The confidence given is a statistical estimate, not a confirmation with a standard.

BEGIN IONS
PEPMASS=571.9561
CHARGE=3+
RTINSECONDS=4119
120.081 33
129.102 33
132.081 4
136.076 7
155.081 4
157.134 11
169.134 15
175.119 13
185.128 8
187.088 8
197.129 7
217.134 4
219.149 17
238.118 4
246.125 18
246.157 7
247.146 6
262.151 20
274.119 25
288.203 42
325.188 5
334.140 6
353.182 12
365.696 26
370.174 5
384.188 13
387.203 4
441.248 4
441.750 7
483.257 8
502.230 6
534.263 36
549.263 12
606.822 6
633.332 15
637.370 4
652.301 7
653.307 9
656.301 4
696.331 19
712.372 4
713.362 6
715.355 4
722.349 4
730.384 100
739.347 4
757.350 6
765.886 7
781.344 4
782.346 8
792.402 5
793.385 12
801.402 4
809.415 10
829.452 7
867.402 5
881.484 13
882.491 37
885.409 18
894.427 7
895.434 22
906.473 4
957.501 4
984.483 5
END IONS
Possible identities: {"SWLDPGTQVPVGSTNR": "almost certain"}
Modifications: none
Elemental formula: C74H116N22O25
Precursor error: -1.0 ppm
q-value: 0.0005
Protein: Uncharacterized protein (EHO51_09580, A0A3G8M6Z5)
Location: 48-63
Measured neutral mass: 1712.846 Da
Order not shown by the fragments: S1-W2, P5-G6, G12-N15
Fragment annotation:
m/z 730.384: y7
m/z 534.263: y5
m/z 365.696: y7++
m/z 274.119: b2
m/z 246.125: a2
m/z 885.409: b8
m/z 633.332: y6
m/z 175.119: y1
m/z 384.188: internal PGTQ
m/z 483.257: internal PGTQV
m/z 829.452: y8
m/z 606.822: y12++
m/z 502.230: b4
m/z 713.362: y7-NH3
m/z 757.350: b7
m/z 325.188: internal QVP
m/z 867.402: b8-H2O
m/z 984.483: b9
m/z 739.347: b7-H2O
m/z 712.372: y7-H2O
m/z 656.301: b6
m/z 387.203: b3

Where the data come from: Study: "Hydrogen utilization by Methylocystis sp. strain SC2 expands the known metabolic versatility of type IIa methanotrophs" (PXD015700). The sample derives from Methylocystis hydrogenophila. Sample conditions: strain: SC2; material: cells. Enzymatic digestion was performed using trypsin. For these measurements the instrument was Q Exactive.